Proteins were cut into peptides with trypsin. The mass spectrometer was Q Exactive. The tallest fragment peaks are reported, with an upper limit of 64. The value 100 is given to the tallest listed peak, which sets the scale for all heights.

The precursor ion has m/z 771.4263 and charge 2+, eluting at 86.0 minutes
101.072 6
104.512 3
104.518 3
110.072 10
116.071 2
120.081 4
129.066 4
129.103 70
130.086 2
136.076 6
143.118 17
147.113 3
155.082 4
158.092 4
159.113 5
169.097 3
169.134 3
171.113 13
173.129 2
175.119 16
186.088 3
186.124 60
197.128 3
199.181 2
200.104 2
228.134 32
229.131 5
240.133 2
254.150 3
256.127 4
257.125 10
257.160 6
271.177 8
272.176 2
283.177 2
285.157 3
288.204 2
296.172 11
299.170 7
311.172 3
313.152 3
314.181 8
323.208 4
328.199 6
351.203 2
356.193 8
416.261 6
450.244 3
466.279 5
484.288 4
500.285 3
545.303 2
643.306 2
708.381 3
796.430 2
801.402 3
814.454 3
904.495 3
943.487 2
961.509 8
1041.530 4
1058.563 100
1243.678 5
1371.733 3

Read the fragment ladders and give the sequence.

For precursor m/z 771.4263 and charge 2+: neutral mass 1540.838 Da.

y ladder from the C-terminus, baseline water + proton = 19.018:
y1 175.119: +156.101 = R
y2 288.204: +113.085 = L/I
y3 416.261: +128.057 = Q
y4 545.303: +129.042 = E
y(n) 904.495: +359.192 = a gap, left open
y(n) 961.509: +57.014 = G
y(n) 1058.563: +97.054 = P
y(n) 1243.678: +185.115 = a gap that could be G + K
y(n) 1371.733: +128.055 = a gap that could be Q, or A + G
Delta mass, final y ion to intact peptide (MH+): 170.11 = a gap that could be A + V, or G + L/I

The b series is read from the N-terminus and starts from a proton (1.007):
b2 171.113: +170.106 = a gap that could be A + V, or G + L/I
b3 228.134: +57.021 = G
b4 299.170: +71.036 = A
b5 356.193: +57.023 = G
b6 484.288: +128.095 = K

Sequence with mass gaps: (170.106 Da)GAGKPG(359.192 Da)EQLR. Read L as L or I.

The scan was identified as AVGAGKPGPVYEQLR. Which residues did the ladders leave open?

Gap 170.106 -> AV (170.106)
Gap 359.192 -> PVY (359.185)
The whole peptide comes to 1540.836 Da, against 1540.838 measured.

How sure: high
Assigned peaks:
y_9 1058.56
int. GK 186.12
b_3 228.13
a_2 143.12
y_1 175.12
b_2 171.11
y_8 961.51
y_2-NH3 271.18
b_5 356.19
int. GAGK 314.18
b_4 299.17
int. AGK 257.16
immonium Y 136.08
y_3 416.26
immonium Q 101.07
a_5 328.20
y_11 1243.68
b_6-H2O 466.28
y_1-NH3 158.09
y_9-NH3 1041.53
int. GA 129.07
int. PG 155.08
b_6 484.29
y_7 904.50
int. VGAG 285.16
y_13 1371.73
b_8-NH3++ 311.17
int. PV-CO 169.13
int. PV 197.13
int. GAG 186.09
int. GPV 254.15
int. GKP 283.18
int. PGPV 351.20
int. PGPVYE 643.31
y_2 288.20
y_4 545.30